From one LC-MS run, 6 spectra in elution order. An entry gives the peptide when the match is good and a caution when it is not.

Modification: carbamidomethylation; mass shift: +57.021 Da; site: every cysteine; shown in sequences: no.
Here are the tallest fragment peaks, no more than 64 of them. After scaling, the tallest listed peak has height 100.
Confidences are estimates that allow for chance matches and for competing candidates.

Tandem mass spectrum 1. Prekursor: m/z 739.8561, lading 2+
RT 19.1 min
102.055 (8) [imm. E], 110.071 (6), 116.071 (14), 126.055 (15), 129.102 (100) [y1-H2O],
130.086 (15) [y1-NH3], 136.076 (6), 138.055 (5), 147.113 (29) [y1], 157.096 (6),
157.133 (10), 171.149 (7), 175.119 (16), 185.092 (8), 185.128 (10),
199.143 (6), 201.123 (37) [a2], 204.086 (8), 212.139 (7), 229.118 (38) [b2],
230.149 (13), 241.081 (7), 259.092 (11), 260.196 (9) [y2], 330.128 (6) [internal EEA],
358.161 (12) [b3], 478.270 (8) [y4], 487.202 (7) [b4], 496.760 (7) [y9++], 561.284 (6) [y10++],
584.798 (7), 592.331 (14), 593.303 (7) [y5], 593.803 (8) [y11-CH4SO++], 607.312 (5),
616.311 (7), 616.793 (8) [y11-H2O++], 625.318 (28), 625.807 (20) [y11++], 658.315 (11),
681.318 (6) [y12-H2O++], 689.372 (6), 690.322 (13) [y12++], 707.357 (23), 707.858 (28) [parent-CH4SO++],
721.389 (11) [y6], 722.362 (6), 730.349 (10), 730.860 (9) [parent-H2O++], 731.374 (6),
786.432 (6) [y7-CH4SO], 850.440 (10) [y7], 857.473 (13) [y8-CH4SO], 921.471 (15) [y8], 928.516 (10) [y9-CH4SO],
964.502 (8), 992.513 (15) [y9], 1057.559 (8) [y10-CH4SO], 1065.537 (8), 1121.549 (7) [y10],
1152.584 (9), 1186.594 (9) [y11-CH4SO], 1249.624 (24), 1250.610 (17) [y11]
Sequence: VEEEAAQ[+0.9840]KN[+0.9840]M[+15.9949]ALK
Conf.: 99%
Competing matches: none close

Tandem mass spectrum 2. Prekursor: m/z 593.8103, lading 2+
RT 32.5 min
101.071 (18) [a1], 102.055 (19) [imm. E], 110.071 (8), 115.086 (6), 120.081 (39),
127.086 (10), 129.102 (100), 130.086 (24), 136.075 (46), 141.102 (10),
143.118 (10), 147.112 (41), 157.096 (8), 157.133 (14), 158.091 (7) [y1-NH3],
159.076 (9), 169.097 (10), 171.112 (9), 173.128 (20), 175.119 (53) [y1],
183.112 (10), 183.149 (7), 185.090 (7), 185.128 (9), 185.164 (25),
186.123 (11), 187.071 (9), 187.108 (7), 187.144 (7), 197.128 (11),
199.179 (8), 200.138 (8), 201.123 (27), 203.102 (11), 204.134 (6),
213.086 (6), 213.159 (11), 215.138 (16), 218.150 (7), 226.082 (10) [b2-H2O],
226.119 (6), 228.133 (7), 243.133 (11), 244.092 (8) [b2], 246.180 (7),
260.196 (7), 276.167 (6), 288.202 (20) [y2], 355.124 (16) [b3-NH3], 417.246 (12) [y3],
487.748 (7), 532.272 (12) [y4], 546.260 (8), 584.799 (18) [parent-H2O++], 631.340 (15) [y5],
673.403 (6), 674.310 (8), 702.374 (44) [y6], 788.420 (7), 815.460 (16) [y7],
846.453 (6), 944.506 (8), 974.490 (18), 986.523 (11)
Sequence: QN[+0.9840]QIAVDEIR
Conf.: 60%
Competing matches: QNQ[+0.9840]IAVDEIR (25%); Q[+0.9840]NQIAVDEIR (15%)

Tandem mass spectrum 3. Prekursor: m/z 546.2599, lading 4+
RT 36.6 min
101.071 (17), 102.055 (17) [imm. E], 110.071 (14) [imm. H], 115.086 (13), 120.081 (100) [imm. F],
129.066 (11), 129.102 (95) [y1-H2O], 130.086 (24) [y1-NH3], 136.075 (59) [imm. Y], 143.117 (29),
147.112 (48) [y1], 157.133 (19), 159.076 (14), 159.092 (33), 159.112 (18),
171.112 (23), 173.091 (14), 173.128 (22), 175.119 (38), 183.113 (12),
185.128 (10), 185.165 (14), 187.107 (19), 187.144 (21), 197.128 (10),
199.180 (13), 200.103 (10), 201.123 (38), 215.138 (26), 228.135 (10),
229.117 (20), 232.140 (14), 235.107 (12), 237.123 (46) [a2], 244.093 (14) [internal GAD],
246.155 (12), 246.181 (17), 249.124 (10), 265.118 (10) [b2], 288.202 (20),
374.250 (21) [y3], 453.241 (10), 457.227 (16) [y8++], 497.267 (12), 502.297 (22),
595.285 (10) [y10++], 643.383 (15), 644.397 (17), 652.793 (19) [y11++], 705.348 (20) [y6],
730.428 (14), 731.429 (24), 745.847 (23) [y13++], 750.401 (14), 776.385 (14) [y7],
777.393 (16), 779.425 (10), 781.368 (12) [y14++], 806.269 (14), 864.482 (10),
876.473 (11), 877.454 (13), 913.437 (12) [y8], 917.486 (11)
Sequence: TYGADLASVDFQ[+0.9840]HASEDARK
Conf.: 95%
Competing matches: none close

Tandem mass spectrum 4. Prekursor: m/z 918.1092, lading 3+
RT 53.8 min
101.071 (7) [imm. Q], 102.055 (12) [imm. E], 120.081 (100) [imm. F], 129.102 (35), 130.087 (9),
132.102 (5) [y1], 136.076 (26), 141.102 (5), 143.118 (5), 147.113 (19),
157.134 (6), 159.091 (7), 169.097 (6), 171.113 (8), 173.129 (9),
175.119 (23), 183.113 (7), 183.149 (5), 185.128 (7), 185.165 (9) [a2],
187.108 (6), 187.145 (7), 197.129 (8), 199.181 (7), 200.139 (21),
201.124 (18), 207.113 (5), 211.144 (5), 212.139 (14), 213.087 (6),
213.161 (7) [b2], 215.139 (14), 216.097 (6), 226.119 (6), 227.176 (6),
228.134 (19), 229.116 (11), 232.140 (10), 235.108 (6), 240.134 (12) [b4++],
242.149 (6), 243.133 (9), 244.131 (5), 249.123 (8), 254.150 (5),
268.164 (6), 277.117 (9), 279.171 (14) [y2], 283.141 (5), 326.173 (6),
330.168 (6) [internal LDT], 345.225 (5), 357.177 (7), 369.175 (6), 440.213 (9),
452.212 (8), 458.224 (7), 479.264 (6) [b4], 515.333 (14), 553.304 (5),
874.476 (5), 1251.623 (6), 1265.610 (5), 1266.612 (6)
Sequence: VIEHIM[+15.9949]EDLDTNADKQLSFEEFI
Conf.: 50%
Competing matches: none close

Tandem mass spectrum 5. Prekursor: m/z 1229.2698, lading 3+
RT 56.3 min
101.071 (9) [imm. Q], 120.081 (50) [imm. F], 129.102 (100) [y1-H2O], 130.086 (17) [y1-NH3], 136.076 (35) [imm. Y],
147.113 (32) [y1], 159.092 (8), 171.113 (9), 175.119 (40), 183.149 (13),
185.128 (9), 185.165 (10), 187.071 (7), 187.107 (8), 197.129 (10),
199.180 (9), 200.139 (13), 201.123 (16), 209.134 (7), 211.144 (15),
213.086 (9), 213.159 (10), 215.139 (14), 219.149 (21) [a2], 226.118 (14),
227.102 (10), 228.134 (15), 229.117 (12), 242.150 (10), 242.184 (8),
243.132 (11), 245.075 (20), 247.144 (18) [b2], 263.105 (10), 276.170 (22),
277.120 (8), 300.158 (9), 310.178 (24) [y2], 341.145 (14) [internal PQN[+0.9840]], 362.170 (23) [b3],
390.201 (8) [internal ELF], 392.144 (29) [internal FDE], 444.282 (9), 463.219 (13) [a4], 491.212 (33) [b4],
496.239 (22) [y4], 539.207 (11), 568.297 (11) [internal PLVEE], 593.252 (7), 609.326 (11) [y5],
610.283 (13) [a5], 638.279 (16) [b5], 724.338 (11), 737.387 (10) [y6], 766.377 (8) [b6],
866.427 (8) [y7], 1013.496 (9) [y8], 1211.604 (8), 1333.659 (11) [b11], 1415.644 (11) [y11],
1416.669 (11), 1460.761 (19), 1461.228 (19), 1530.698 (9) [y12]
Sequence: VFDEFKPLVEEPQN[+0.9840]LIKQN[+0.9840]CELFEQLGEYK
Conf.: 25%
Competing matches: VFDEFKPLVEEPQNLIKQN[+0.9840]CELFEQLGEYK at M+1 (20%); VFDEFKPLVEEPQ[+0.9840]NLIKQN[+0.9840]CELFEQLGEYK (20%); VFDEFKPLVEEPQNLIKQ[+0.9840]N[+0.9840]CELFEQLGEYK (20%)

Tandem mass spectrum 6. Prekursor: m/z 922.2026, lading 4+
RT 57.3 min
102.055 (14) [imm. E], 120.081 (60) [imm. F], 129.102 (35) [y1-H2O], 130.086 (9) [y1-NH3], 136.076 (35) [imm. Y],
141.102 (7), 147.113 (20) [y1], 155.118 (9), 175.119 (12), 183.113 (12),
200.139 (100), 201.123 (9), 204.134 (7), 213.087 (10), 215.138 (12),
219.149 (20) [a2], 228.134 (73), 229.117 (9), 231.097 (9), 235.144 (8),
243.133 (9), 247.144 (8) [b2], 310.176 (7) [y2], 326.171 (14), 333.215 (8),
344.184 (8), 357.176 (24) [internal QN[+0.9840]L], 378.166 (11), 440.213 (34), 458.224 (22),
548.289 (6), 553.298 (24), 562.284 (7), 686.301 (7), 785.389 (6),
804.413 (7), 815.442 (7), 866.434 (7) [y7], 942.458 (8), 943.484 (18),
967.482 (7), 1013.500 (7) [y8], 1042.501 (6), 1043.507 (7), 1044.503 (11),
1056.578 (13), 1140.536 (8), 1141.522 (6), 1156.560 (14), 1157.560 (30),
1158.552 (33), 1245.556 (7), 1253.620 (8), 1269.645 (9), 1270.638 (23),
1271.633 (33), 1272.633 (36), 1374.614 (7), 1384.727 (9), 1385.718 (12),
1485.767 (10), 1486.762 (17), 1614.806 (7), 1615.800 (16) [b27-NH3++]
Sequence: VFDEFKPLVEEPQN[+0.9840]LIKQN[+0.9840]CELFEQLGEYK
Conf.: 10%
Competing matches: VFDEFKPLVEEPQN[+0.9840]LIKQ[+0.9840]NCELFEQLGEYK (10%); VFDEFKPLVEEPQNLIKQN[+0.9840]CELFEQLGEYK at M+1 (10%); VFDEFKPLVEEPQNLIKQ[+0.9840]N[+0.9840]CELFEQLGEYK (5%)

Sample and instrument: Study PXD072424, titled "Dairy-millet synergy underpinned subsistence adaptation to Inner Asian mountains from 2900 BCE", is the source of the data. The biological material was derived from Homo sapiens. Recorded for this sample: material: dental calculus; extract: EDTA demineralization, FASP tryptic digest. Protease used: trypsin. The data come from Q Exactive HF.